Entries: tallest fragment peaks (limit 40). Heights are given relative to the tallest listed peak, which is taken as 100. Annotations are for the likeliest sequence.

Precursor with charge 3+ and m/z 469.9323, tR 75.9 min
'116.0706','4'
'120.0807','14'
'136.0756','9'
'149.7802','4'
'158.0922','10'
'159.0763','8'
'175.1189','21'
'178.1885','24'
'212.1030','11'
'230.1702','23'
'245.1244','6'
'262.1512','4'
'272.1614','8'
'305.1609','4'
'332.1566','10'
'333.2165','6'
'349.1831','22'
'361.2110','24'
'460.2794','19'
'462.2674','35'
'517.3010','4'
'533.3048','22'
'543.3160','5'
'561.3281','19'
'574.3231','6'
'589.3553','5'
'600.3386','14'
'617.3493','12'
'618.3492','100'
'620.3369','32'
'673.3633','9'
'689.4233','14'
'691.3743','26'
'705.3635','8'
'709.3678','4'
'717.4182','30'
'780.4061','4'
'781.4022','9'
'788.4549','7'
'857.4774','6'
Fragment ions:
175.1189  y1 +R
262.1512  y2 +S
349.1831  y3 +S
462.2674  y4 +L
533.3048  y5 +A
620.3369  y6 +S
691.3743  y7 +A
361.2110  b1 +[TMT6plex]-M
460.2794  b2 +V
561.3281  b3 +T
618.3492  b4 +G
717.4182  b5 +V
788.4549  b6 +A
158.0922  y1-NH3
245.1244  y2-NH3
332.1566  y3-NH3
673.3633  y7-H2O
543.3160  b3-H2O
600.3386  b4-H2O
857.4774  b7-H2O
333.2165  a1
689.4233  a5
159.0763  int TG
272.1614  int SAL
230.1702  whole tag
Proposed sequence: [TMT6plex]-MVTGVASALSSR (confidence 99%)
Modifications: a TMT 6/10/11-plex tag on the N-terminus
Elemental formula: C56[13C]4H107N16[15N]O19S
Monoisotopic mass: 1406.7754 Da
Intensity explained: 80%
Protein: Hemoglobin subunit gamma-2 (HBG2, P69892)
Neutral mass: 1406.775 Da

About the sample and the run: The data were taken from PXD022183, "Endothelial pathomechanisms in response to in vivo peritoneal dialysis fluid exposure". The sample originates from Homo sapiens. The peptides result from digestion with trypsin. The measurements used Q Exactive as the mass spectrometer and HCD for fragmentation.